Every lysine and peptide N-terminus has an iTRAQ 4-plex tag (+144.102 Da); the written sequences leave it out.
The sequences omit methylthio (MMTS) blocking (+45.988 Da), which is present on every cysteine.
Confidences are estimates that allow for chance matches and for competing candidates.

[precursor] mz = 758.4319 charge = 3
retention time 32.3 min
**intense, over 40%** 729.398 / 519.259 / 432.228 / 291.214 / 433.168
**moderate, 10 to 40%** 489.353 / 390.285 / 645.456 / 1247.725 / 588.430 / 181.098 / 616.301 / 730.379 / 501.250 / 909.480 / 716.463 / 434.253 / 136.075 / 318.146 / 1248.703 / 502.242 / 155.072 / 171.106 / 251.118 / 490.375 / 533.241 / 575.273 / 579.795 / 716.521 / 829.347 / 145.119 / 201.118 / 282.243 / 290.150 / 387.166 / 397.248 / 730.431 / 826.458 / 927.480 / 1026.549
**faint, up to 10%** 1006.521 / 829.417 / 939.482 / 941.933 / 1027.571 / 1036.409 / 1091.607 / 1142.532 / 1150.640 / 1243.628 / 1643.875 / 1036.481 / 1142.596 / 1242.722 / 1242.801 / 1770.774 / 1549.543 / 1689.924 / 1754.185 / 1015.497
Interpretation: ATDSPLPTVPGYDVAGVVVK (near certain)
Modifications: only the fixed ones; Formula: C98[13C]6H169N23[15N]2O31; Calculated mass: 2272.2558 Da; Precursor error: +7.9 ppm; Intensity explained: 56%; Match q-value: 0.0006; Source protein: Alcohol dehydrogenase superfamily, zinc-type (COLO4_24170, A0A1R3ICF9); Position in protein: 131-150
Marked peaks: 291.214 -> y1 +K, 390.285 -> y2 +V, 489.353 -> y3 +V, 588.430 -> y4 +V, 645.456 -> y5 +G, 1150.640 -> y10, 1247.725 -> y11 +P, 432.228 -> b3 +ATD, 519.259 -> b4 +S, 616.301 -> b5 +P, 729.398 -> b6 +L, 826.458 -> b7 +P, 927.480 -> b8 +T, 1026.549 -> b9 +V, 501.250 -> b4-18, 909.480 -> b8-18, 318.146 -> internal PGY, 136.075 -> immonium Y

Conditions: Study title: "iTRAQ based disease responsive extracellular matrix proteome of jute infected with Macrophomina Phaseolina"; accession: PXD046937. Organism(s): Corchorus olitorius. Sample conditions: run type: fraction series; material: seedling extracellular matrix; extract: CaCl2-extracted cell wall proteins; itraq mix: uninfected control (114), Macrophomina phaseolina infected 24 h (115), 48 h (116), 96 h (117); fraction: SCX fraction 1. Protease used: trypsin. Acquisition was done on TripleTOF 6600.